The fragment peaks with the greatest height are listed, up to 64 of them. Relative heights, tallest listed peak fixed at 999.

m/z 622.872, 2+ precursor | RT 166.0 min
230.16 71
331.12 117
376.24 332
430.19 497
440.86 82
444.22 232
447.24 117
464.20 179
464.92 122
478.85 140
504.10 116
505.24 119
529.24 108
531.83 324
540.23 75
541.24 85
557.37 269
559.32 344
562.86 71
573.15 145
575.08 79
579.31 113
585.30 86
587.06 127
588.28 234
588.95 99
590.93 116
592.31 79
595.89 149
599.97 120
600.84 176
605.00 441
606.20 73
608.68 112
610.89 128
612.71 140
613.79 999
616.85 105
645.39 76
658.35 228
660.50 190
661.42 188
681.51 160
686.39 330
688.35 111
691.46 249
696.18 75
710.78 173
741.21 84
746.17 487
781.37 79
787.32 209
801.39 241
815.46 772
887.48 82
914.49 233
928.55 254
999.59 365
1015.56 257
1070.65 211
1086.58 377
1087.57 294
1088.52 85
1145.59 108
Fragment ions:
p-H2O++	613.79
b5	815.46
y4	430.19
b7	999.59
y5	559.32
b4	686.39
b3	557.37
b6	928.55
y7	801.39
y8	914.49
b2	444.22
b8	1070.65
b1	331.12
y6	688.35
ID: (tmt)-TILEELAAR - 99%
Modified residues: a TMT 6/10/11-plex tag on the N-terminus; Elemental formula: C52[13C]4H98N13[15N]O17; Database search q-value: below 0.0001; Protein: glucuronosyltransferase (Ugt2a3, A6KU29); Location: 48-56; Protein's organism: Rattus norvegicus; Residues whose order the peaks leave open: none

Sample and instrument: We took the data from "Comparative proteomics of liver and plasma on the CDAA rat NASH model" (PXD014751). Source organism: Rattus norvegicus. Sample conditions: strain: Han Wistar (RjHan:WI); time: 12 weeks on diet; diet: CDAA and CSAA animals mixed in one TMT plex. Digestion protease: trypsin. Spectra from Orbitrap Fusion Lumos, fragmentation method CID. Low-resolution MS/MS; allow 0.5 m/z on fragment masses.